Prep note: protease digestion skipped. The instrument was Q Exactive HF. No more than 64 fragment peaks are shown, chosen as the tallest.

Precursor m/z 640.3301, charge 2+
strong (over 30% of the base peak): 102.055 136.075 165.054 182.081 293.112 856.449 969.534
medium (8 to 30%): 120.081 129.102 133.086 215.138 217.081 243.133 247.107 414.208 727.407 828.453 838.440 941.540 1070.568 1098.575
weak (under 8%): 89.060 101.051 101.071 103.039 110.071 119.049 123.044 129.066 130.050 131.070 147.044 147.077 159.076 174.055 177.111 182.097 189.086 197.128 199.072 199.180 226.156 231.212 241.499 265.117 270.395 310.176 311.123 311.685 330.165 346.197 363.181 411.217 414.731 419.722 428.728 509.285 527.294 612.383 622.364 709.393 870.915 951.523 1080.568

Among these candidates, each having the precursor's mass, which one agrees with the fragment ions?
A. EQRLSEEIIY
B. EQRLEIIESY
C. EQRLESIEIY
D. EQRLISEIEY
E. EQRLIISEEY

Option D.

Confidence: almost certain, 99%
Fragment assignments:
* 101.071 = immonium Q
* 102.055 = a1
* 136.075 = immonium Y
* 182.081 = y1
* 189.086 = internal SE-CO
* 199.072 = internal SE-H2O
* 215.138 = internal EI-CO
* 217.081 = internal SE
* 243.133 = internal EI
* 293.112 = y2-H2O
* 311.123 = y2
* 311.685 = b5-H2O++
* 330.165 = internal ISE
* 414.208 = b3
* 419.722 = b7-H2O++
* 428.728 = b7++
* 509.285 = b4-H2O
* 527.294 = b4
* 622.364 = b5-H2O
* 709.393 = b6-H2O
* 727.407 = b6
* 828.453 = a7
* 838.440 = b7-H2O
* 856.449 = b7
* 941.540 = a8
* 951.523 = b8-H2O
* 969.534 = b8
* 1070.568 = a9
* 1080.568 = b9-H2O
* 1098.575 = b9